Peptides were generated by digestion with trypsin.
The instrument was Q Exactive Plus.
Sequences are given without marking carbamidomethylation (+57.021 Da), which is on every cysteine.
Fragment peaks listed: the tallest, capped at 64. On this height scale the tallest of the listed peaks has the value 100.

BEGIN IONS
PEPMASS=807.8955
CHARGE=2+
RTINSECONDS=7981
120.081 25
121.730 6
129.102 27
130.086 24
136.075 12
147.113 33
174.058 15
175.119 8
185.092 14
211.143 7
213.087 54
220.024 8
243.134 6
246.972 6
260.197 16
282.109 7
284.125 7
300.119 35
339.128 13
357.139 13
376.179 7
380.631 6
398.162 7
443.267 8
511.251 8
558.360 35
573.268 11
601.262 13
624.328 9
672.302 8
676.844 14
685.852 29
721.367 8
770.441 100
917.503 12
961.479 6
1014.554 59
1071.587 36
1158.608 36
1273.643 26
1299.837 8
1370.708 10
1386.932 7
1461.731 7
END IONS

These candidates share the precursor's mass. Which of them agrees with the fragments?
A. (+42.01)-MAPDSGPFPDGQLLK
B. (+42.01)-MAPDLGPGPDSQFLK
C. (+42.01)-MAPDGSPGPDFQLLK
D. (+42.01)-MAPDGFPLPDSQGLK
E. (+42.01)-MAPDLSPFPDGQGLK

A
Matched b and y ions per candidate: 13 for A, 8 for B, 10 for C, 8 for D and 8 for E.

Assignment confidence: 0.99
Fragment ions: 770.441 (y7), 1014.554 (y9), 213.087 (internal PD), 1158.608 (y11), 1071.587 (y10), 558.360 (y5), 300.119 (internal PDS), 147.113 (y1), 685.852 (y13^2), 129.102 (y1-H2O), 1273.643 (y12), 120.081 (imm. F), 130.086 (y1-NH3), 260.197 (y2), 174.058 (b1), 676.844 (y13-H2O^2), 185.092 (internal PD-CO), 601.262 (internal PDSGPF), 357.139 (internal PDSG), 917.503 (y8), 1370.708 (y13), 511.251 (internal PDGQL), 721.367 (y14^2), 282.109 (internal PDS-H2O), 284.125 (internal APD)